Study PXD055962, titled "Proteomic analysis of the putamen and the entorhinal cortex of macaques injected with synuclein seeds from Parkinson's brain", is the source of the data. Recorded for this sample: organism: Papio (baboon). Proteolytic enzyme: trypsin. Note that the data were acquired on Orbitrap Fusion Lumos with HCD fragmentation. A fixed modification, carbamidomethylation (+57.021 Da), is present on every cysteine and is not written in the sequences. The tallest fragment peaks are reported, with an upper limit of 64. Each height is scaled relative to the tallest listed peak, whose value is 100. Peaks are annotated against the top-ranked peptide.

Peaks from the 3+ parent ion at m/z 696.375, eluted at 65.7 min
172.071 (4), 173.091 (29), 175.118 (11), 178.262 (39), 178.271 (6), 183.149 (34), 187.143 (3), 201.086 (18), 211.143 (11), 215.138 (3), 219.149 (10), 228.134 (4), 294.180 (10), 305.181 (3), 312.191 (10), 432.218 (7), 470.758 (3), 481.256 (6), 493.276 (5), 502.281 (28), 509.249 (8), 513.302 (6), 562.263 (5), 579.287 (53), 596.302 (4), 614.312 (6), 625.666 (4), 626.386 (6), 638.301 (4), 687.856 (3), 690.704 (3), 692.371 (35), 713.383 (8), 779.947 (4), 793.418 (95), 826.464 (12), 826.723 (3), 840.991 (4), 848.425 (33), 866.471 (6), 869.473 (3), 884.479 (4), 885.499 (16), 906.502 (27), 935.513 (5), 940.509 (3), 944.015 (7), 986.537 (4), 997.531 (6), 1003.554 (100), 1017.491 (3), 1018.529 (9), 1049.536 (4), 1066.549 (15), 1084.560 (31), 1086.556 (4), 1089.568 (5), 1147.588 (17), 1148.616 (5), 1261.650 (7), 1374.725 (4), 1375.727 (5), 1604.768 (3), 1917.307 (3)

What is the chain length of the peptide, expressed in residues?
Length: 19 residues.

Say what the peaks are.
y1 +R at 175.118 | y3 +QE at 432.218 | y4 +F at 579.287 | y5 +I at 692.371 | y6 +T at 793.418 | y7 +I at 906.502 | y8 +P at 1003.554 | y8++ at 502.281 | y11 +NGS at 1261.650 | y12 +I at 1374.725 | y17++ at 944.015 | b2 +AE at 201.086 | b6 at 614.312 | b7 +V at 713.383 | b8 +I at 826.464 | b9 +N at 940.509 | b9++ at 470.758 | b10 +G at 997.531 | b11 +S at 1084.560 | y4-NH3 at 562.263 | y8-NH3 at 986.537 | y8-H2O++ at 493.276 | y17-NH3++ at 935.513 | b6-H2O at 596.302 | b11-H2O at 1066.549 | a2 at 173.091 | parent-NH3+++ at 690.704 | internal NG at 172.071 | internal PI-CO at 183.149 | internal IT-CO at 187.143 | internal PI at 211.143 | internal IT at 215.138 | internal IN at 228.134 | internal PIT-H2O at 294.180 | internal PIT at 312.191 | y12 isotope at 1375.727

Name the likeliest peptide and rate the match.
1. AEN[Deamidated]GKLVINGSPITIFQER	good

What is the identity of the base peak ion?
That's y8 at m/z 1003.554, in other words the last 8 residues (PITIFQER), charge 1+.

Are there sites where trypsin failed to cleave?
1 found, after K5.

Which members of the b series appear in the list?
b2, b6, b7, b8, b9, b10 and b11.

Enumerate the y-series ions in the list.
y1, y3, y4, y5, y6, y7, y8, y11, y12 and y17.